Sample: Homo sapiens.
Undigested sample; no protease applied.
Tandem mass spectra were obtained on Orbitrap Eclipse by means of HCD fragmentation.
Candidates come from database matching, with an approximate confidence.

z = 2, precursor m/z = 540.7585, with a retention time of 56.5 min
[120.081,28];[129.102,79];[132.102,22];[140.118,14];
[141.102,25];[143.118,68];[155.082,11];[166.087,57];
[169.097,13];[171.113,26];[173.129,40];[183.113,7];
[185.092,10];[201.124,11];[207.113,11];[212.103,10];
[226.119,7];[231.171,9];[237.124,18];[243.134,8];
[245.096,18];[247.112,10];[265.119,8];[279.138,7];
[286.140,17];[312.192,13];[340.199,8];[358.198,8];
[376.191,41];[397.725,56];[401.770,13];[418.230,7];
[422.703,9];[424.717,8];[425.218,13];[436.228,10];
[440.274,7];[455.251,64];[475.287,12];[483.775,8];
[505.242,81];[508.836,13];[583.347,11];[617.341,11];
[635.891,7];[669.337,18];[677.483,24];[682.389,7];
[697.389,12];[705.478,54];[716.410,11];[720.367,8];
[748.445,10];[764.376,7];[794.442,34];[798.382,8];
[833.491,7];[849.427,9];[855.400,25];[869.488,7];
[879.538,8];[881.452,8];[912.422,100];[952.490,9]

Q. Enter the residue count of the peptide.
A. 10 residues.

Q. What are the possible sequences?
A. {"APGGEFREAF": "very strong"}

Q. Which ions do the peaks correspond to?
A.
120.081 → immonium F
141.102 → a2
166.087 → y1
169.097 → b2
212.103 → PGG internal
226.119 → b3
237.124 → y2
422.703 → b8^2+
505.242 → y9^2+
669.337 → y5
798.382 → y6
855.400 → y7
912.422 → y8

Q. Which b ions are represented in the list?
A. b2, b3 and b8.

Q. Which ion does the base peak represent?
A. Peak at m/z 912.422, assigned y8: the last 8 residues (GGEFREAF), charge 1+.

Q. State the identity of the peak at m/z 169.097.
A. The signal at m/z 169.097 corresponds to b2, namely the first 2 residues (AP), charge 1+.

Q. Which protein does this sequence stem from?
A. TraB domain-containing protein (TRABD, Q9H4I3), residues 166 to 175.